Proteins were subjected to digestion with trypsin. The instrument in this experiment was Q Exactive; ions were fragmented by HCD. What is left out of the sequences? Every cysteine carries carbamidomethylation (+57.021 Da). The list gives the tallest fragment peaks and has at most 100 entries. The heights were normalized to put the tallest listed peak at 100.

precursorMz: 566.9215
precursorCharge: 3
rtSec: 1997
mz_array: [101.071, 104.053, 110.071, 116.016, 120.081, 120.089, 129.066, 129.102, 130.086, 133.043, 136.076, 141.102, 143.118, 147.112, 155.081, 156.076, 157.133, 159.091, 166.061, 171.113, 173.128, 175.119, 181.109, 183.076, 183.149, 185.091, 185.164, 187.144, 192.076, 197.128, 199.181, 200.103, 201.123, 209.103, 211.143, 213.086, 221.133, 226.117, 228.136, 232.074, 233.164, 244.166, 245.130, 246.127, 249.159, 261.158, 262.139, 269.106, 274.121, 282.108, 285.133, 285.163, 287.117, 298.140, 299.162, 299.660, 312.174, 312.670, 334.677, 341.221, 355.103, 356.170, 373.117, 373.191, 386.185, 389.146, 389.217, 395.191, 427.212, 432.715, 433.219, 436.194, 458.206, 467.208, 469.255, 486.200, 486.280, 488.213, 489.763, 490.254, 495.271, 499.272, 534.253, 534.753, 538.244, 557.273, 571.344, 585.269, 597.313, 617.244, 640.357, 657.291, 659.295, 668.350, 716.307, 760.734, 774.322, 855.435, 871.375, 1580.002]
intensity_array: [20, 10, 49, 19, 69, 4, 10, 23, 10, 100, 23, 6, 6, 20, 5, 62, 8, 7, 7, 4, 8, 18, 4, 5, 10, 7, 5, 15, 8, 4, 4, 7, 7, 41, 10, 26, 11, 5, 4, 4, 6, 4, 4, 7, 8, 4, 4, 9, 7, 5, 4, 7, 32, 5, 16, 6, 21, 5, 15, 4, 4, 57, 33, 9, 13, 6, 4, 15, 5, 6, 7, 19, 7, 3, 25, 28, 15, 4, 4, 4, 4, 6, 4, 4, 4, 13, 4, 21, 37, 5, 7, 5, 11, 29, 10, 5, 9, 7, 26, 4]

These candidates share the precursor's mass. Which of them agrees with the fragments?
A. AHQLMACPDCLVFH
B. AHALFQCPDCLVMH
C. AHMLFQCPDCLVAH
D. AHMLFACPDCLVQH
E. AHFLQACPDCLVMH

Answer: E
Count the b and y ions that match: 2 for A, 12 for B, 3 for C, 2 for D and 16 for E.

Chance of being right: 99%
Peak labels:
y1+ +H: 156.08
y2+ +M: 287.12
y3+ +V: 386.19
y4+ +L: 499.27
y5+ +C: 659.30
y6+ +D: 774.32
y7+ +P: 871.38
y7++: 436.19
b2+ +AH: 209.10
b3+ +F: 356.17
b4+ +L: 469.26
b5+ +Q: 597.31
b5++: 299.16
b6+ +A: 668.35
b6++: 334.68
b11++: 657.29
y2-H2O+: 269.11
a2+: 181.11
a6+: 640.36
int PD-CO: 185.09
int QA: 200.10
int PD: 213.09
int AC: 232.07
int FL-CO: 233.16
int CL-CO: 246.13
int FL: 261.16
int CL: 274.12
int HF: 285.13
int CPD: 373.12
int CLV: 373.19
int DCL: 389.15
int FLQ: 389.22
int PDCL: 486.20
int DCLV: 488.21
int PDCLV: 585.27
int PDCLVM: 716.31
imm Q: 101.07
imm M: 104.05
imm H: 110.07
imm F: 120.08
imm C(cam): 133.04